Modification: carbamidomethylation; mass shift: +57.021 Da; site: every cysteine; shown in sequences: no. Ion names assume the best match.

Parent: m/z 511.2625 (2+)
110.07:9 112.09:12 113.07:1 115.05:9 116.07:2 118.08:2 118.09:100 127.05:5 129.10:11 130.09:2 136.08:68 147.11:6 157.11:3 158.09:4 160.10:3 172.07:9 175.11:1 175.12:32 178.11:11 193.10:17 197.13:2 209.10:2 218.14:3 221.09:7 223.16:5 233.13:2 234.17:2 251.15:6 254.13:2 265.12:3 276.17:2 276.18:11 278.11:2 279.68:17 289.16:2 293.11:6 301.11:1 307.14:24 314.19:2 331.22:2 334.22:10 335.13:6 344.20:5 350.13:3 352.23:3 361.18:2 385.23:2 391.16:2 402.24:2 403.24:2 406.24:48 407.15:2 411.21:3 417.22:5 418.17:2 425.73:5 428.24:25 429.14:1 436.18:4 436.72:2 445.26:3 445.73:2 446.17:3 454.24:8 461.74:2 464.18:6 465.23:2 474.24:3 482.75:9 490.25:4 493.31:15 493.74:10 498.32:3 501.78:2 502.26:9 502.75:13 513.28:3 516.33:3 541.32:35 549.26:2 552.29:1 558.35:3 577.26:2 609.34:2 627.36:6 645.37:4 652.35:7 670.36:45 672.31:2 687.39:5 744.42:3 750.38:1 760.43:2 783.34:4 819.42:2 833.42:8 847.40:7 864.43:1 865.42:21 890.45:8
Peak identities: immonium Y = 136.08, y5-NH3 = 670.36, y4-NH3 = 541.32, y1 = 175.12, y3-NH3 = 428.24, a4 = 307.14, internal GY-CO = 193.10, y4 2+ = 279.68, parent-NH3 2+ = 502.75, immonium R-NH3 = 112.09, parent-H2O 2+ = 502.26, b2 = 115.05, y8 2+ = 482.75, b3 = 172.07, y7-NH3 = 890.45, y7 2+ = 454.24, y6-NH3 = 833.42, b8 = 847.40, internal GY = 221.09, b5 = 464.18, internal YE = 293.11, b4 = 335.13, y6 2+ = 425.73, y5 = 687.39, y6-NH3 2+ = 417.22, y5 2+ = 344.20, a5 = 436.18, y1-NH3 = 158.09, internal GYE = 350.13, internal YE-CO = 265.12, internal EINR = 513.28, y3 = 445.26, y4 = 558.35, y1-H2O = 157.11, y8-NH3 2+ = 474.24, b5-H2O = 446.17, y2-NH3 = 314.19, y7-NH3 2+ = 445.73, a6 = 549.26, y2 = 331.22, internal GGY = 278.11, b6 = 577.26, internal GGYE = 407.15
Peptide matches:
- GGGYEINRR | 0.99
Modified residues: none
Calculated monoisotopic mass: 1020.5101 Da
Error: +0.3 ppm
Intensity explained: 54%
Cleavages seen: 8 of 8
Taxon: Dehalobacter restrictus
Observed mass: 1020.510 Da
Termini: one end was not made by the enzyme
Residues the ladder does not order: none

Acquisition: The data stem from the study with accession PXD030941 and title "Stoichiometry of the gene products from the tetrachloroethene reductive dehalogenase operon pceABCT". The sample was obtained from Dehalobacter restrictus. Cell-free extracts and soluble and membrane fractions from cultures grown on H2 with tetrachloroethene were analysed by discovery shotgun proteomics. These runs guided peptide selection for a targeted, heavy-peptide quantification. Digested with trypsin. Peptides were fragmented with HCD and the spectra were recorded on Orbitrap Exploris 480.